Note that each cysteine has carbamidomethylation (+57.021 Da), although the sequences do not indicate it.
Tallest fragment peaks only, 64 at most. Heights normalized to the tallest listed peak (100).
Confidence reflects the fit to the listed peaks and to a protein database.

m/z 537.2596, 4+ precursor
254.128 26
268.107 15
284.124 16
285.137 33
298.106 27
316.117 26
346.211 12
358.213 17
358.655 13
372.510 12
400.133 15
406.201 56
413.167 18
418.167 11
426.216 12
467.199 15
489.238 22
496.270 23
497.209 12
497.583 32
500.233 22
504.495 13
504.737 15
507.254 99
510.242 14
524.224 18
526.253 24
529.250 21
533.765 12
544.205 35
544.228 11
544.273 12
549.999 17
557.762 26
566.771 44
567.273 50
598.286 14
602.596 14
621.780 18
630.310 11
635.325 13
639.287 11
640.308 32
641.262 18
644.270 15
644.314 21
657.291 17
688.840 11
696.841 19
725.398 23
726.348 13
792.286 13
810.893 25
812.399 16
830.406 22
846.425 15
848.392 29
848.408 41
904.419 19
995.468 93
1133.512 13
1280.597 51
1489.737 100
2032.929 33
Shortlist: {"LPEGEMPLFHFGFHTSGSR": "firm, 99%"}
Molecular formula: C98H140N26O27S
Mass error: -0.4 ppm
Share of listed intensity explained: 64%
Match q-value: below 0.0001
Protein's organism: Caulobacter vibrioides
Measured neutral mass: 2145.009 Da
Identified fragments:
ion	m/z
y4	406.201
y5	507.254
y5 2+	254.128
y6	644.314
y8	848.408
y9	995.468
y10 2+	566.771
y11 2+	640.308
y12 2+	696.841
y13	1489.737
y14 2+	810.893
y18	2032.929
b5	526.253
b6	657.291
y5-H2O	489.238
y8-H2O	830.406
y10-H2O 2+	557.762
b6-H2O	639.287
b10-H2O 2+	567.273
b11-H2O	1280.597
internal-PEG	284.124
internal-FH	285.137
internal-EGE-H2O	298.106
internal-EGE	316.117
internal-PLF	358.213
internal-PEGE	413.167
internal-PEGEM	544.205
internal-PEGEMP	641.262

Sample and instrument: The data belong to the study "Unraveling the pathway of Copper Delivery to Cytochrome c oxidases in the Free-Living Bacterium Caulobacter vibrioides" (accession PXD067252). The sample material stems from Caulobacter vibrioides NA1000. Conditions of this sample: strain: NA1000; material: whole cells. Digested with trypsin. Spectra were acquired on timsTOF Pro.